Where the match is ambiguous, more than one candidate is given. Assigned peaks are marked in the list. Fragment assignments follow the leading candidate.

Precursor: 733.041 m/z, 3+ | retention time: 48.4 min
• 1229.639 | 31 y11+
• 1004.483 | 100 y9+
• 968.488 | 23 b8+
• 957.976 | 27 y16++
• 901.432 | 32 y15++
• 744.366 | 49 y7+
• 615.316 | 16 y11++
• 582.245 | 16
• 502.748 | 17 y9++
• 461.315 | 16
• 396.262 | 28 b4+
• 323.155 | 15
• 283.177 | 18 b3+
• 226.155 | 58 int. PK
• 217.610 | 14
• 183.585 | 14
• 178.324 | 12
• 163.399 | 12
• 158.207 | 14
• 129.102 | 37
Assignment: PGKLFDYFPKPYPNSEAAR, probable, 90%
Elemental formula: C104H149N25O28 | Bond coverage: 5 of 18 | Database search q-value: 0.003 | Protein match: Cytochrome c1, heme protein, mitochondrial (CYC1, P08574) | Residues whose order the peaks leave open: P1-K3, F5-F8, P9-K10, P11-Y12, P13-R19

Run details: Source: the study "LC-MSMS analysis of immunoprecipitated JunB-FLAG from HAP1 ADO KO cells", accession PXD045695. Origin (species): Homo sapiens. Experimental condition: strain: HAP1; material: cells; genotype: ADO knockout, transfected with JUNB-FLAG plasmid; health: chronic myelogenous leukemia derived cell line; treatment: non-targeting control siRNA; dose: 25 nM siRNA; medium: IMDM; extract: JUNB-FLAG immunoprecipitation (Flag-Trap), Arg-C digest. Fragmentation was carried out by HCD, with Orbitrap Eclipse as the instrument.